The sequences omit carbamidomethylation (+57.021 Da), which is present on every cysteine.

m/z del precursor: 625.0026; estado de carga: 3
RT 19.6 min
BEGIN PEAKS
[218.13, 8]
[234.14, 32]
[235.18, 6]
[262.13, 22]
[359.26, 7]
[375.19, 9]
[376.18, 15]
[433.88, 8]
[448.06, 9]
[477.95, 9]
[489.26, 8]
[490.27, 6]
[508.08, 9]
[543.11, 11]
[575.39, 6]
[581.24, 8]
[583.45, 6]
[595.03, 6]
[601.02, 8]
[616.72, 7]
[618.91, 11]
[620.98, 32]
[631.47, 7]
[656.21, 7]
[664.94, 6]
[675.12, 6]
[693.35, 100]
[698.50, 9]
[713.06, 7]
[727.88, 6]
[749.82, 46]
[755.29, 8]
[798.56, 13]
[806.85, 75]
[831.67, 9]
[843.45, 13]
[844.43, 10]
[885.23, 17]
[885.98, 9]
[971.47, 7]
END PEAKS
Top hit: NFNIGQDIQPKKDVTR (0.99)
PTMs: none
Molecular formula: C81H133N25O26
Theoretical neutral mass: 1871.9854 Da
Precursor error: +0.3 ppm
Backbone bonds with an ion: 7 of 15
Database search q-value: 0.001
Order not shown by the fragments: N1-F2, G5-D7, P10-D13, V14-R16
Matched peaks: 234.14 (a2), 262.13 (b2), 375.19 (y3), 376.18 (b3), 489.26 (b4), 543.11 (y9(2+)), 693.35 (y12(2+)), 749.82 (b13(2+) or y13(2+)), 806.85 (y14(2+)), 843.45 (y7), 971.47 (y8)

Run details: Sample species: Caenorhabditis elegans. Conditions of this sample: strain: N2; genotype: wild type; material: whole worms; time: young adult; extract: amyloid enrichment (water-recovered, NaCl-precipitated insoluble fraction). Protein digestion was performed with trypsin. Note that the data were acquired on Orbitrap Fusion Lumos with HCD fragmentation. MS2 resolution: low (0.5 m/z tolerance).